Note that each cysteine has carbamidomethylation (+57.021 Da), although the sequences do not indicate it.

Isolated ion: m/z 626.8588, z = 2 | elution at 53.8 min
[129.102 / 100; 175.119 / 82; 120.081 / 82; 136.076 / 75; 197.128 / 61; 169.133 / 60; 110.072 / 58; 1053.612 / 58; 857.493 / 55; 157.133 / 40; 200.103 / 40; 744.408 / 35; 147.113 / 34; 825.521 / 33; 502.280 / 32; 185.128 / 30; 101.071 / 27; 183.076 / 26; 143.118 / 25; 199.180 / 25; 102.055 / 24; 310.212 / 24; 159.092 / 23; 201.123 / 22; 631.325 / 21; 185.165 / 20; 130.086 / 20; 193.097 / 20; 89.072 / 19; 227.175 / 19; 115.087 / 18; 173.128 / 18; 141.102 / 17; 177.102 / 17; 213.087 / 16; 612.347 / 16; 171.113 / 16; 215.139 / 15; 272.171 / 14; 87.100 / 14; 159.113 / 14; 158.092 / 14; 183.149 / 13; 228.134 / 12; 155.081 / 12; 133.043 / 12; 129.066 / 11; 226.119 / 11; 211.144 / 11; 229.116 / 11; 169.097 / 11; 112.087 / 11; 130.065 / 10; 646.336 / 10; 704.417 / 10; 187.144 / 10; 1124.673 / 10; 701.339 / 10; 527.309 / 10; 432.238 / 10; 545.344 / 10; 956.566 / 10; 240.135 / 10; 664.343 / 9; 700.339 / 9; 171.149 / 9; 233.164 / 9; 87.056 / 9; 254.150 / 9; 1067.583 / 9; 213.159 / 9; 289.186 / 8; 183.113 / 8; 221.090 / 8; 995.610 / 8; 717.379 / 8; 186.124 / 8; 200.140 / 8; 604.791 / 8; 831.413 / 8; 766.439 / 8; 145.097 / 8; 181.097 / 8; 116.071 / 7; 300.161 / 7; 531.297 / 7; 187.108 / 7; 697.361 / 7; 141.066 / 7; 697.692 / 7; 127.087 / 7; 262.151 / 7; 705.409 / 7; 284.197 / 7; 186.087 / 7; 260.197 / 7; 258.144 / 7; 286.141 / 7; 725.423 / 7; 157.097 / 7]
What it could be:
#1 AQPVLLEPVMR - 0.99
Mods: none
Chemical formula: C56H97N15O15S
Monoisotopic mass: 1251.7009 Da
Precursor mass error: +1.7 ppm
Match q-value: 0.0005
Measured neutral mass: 1251.703 Da
Order taken from the database: A1-Q2, P8-M10
Fragment ions: 101.071 = imm Q; 102.055 = imm E; 112.087 = imm R-NH3; 158.092 = y1-NH3; 175.119 = y1; 183.076 = b2-NH3; 200.103 = b2; 310.212 = internal PVL; 502.280 = y4; 527.309 = y9^2; 631.325 = y5; 744.408 = y6; 857.493 = y7; 956.566 = y8; 1053.612 = y9

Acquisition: The origin of the sample is Moorella thermoacetica ATCC 39073. Recorded for this sample: strain: ATCC 39073; material: spores; treatment: sporulation at 55 °C; medium: meat liver agar; extract: total spore protein extract. Protein cleavage by trypsin. Peptides were fragmented with HCD and the spectra were recorded on Exactive Plus.